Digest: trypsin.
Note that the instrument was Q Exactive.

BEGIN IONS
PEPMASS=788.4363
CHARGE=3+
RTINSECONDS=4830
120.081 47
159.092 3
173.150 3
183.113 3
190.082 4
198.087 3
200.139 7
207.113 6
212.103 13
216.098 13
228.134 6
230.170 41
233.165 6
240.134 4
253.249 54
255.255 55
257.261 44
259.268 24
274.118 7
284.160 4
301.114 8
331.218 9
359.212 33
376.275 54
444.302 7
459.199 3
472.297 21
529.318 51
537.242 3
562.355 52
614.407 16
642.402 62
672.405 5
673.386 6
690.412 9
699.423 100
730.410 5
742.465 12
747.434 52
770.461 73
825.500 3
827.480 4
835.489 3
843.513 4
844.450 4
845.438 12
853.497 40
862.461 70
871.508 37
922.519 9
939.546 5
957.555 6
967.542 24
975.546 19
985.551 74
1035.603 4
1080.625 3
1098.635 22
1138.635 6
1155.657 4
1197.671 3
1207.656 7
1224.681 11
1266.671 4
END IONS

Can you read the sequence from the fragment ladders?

Taking the precursor at m/z 788.4363 with its charge of 3+, we get a neutral mass of 2362.287 Da.

y fragments, read from the C-terminus, starting with one water and one proton (19.018):
y1 376.275: +357.257 = K(+229.16)
y2 562.355: +186.080 = W
y3 690.412: +128.057 = Q
y4 747.434: +57.022 = G
Delta (MH+ - last y): 1615.86 = residues left unassigned

Reading the b ions from the N-terminus, with a proton (1.007) as the start:
b1 359.212: +358.205 = E with the terminal +229.16
b2 472.297: +113.085 = L/I
b3 529.318: +57.021 = G
b4 642.402: +113.084 = L/I
b5 699.423: +57.021 = G
b6 770.461: +71.038 = A
b7 871.508: +101.047 = T
b8 985.551: +114.043 = N
b9 1098.635: +113.084 = L/I
b10 1155.657: +57.022 = G

Across the two ladders, b 1155.657 to the complement of y 747.434: 461.21 = residues left unassigned

Putting the steps together: (tmt)-ELGLGATNLG(461.21 Da)GQWK(tmt). This is not a full sequence. L is written for L/I.

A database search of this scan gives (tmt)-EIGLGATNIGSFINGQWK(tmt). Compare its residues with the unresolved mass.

461.21: SFIN, 461.227 by calculation
Its calculated mass is 2362.305 Da, and the precursor gives 2362.287.

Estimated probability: 90%
Labelled peaks: 699.423 b5, 985.551 b8, 770.461 b6, 642.402 b4, 376.275 y1, 747.434 y4, 562.355 y2, 529.318 b3, 120.081 F immonium, 230.170 tag ion, 853.497 b7-H2O, 871.508 b7, 359.212 b1, 967.542 b8-H2O, 1098.635 b9, 472.297 b2, 614.407 a4, 216.098 internal TN, 742.465 a6, 1224.681 b11-H2O, 690.412 y3, 331.218 a1, 444.302 a2, 200.139 internal NI-CO, 957.555 a8, 1138.635 b10-NH3, 673.386 y3-NH3, 228.134 internal NI, 730.410 y4-NH3, 672.405 y3-H2O, 844.450 y5-NH3, 1155.657 b10, 843.513 a7, 1080.625 b9-H2O, 159.092 W immonium, 198.087 internal TN-H2O